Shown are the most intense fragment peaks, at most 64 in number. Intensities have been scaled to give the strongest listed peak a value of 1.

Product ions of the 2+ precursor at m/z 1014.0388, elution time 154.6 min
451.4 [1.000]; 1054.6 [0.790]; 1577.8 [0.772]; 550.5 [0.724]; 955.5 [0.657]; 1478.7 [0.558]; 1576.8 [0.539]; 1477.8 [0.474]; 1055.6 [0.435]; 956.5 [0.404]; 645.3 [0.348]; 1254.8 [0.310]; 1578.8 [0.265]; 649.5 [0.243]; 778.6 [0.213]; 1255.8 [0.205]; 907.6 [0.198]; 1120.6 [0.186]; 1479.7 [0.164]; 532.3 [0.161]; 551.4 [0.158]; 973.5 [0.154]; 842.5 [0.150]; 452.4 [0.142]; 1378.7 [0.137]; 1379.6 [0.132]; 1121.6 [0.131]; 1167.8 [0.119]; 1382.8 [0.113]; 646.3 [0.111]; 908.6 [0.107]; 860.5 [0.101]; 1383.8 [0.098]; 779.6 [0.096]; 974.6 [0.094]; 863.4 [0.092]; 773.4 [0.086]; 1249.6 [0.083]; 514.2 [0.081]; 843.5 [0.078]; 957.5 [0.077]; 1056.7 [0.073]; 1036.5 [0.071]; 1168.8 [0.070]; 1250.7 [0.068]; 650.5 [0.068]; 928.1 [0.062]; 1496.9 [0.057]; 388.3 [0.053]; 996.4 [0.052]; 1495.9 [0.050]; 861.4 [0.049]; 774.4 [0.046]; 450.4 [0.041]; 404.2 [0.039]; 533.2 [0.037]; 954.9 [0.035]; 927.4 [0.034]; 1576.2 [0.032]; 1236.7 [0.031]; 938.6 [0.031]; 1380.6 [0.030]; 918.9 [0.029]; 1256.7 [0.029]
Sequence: [Acetyl]-METQLQSIFEEVVK[TMTpro], probability 99%
Elemental formula: C84[13C]7H148N18[15N]2O29S
Calculated monoisotopic mass: 2026.0617 Da
Matched intensity: 79%
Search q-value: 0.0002
Taxon: Homo sapiens
Measured neutral mass: 2026.063 Da
Identified fragments: 451.4 is y1 | 1054.6 is y6 | 550.5 is y2 | 955.5 is b8-H2O | 1576.8 is b13 | 1477.8 is b12 | 1055.6 is y6 iso1 | 956.5 is b8-H2O iso1 | 645.3 is b5 | 1254.8 is y8 | 649.5 is y3 | 778.6 is y4 | 1255.8 is y8 iso1 | 907.6 is y5 | 1120.6 is b9 | 532.3 is b4 | 551.4 is y2 iso1 | 973.5 is b8 | 842.5 is b7-H2O | 452.4 is y1 iso1 | 1378.7 is b11 | 1379.6 is b11 iso1 | 1121.6 is b9 iso1 | 1167.8 is y7 | 1382.8 is y9 | 646.3 is b5 iso1 | 908.6 is y5 iso1 | 860.5 is b7 | 1383.8 is y9 iso1 | 779.6 is y4 iso1 | 974.6 is b8 iso1 | 863.4 is y12 2+ | 773.4 is b6 | 1249.6 is b10 | 514.2 is b4-H2O | 1168.8 is y7 iso1 | 1250.7 is b10 iso1 | 650.5 is y3 iso1 | 1496.9 is y10 iso1 | 1495.9 is y10 | 861.4 is b7 iso1 | 774.4 is b6 iso1 | 404.2 is b3 | 533.2 is b4 iso1 | 1236.7 is y8-H2O

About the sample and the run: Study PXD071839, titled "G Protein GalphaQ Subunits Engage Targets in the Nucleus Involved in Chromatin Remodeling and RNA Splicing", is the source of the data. Origin (species): Homo sapiens. Recorded for this sample: strain: HEK293A; material: cells; extract: streptavidin pulldown of biotinylated proteins; multiplexed conditions: Galphaq(Q209L)-TurboID, Galphaq(wild type)-TurboID, TurboID-CaaX control. The protease used was trypsin. Instrument: Orbitrap Fusion, CID. Expect fragment mass errors of up to 0.5 m/z.